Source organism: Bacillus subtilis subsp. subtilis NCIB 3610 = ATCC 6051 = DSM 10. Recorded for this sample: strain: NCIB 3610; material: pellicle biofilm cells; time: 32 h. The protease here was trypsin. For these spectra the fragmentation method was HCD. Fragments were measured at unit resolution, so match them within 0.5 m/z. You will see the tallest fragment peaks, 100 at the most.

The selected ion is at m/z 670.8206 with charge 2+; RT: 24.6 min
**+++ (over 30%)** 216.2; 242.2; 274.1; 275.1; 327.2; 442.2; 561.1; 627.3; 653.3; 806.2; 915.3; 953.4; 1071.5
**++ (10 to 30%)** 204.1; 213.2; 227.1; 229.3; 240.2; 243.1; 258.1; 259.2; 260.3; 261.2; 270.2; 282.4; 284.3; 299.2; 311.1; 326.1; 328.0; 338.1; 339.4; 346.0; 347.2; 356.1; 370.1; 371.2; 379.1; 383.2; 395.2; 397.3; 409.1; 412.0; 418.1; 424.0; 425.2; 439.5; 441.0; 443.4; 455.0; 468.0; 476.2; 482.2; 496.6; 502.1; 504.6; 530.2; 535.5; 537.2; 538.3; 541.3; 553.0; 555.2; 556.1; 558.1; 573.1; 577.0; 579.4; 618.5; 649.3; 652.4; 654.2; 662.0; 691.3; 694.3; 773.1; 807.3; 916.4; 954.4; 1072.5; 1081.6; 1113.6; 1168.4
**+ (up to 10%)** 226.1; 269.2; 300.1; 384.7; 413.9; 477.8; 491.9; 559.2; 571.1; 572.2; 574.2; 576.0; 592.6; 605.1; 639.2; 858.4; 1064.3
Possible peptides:
1. TASQFDNTESIK	very high
Modified residues: none
Molecular formula: C56H89N15O23
Precursor mass error: +0.8 ppm
Intensity explained: 15%
Bonds covered: 6 of 11
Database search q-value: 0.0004
Protein: Uncharacterized HTH-type transcriptional regulator YxaF (yxaF, P42105)
Protein's organism: Bacillus subtilis
Residues the ladder does not order: T1-A2, S3-Q4, N7-T8, S10-K12
Annotation: {"y2-H2O or b3-H2O": 242.2, "y3": 347.2, "b4-H2O": 370.1, "b4-NH3": 371.2, "y4": 476.2, "y6": 691.3, "y7": 806.2, "y7 iso1": 807.3, "y8": 953.4, "y8 iso1": 954.4, "b10-NH3 or y9-NH3": 1064.3, "y10": 1168.4}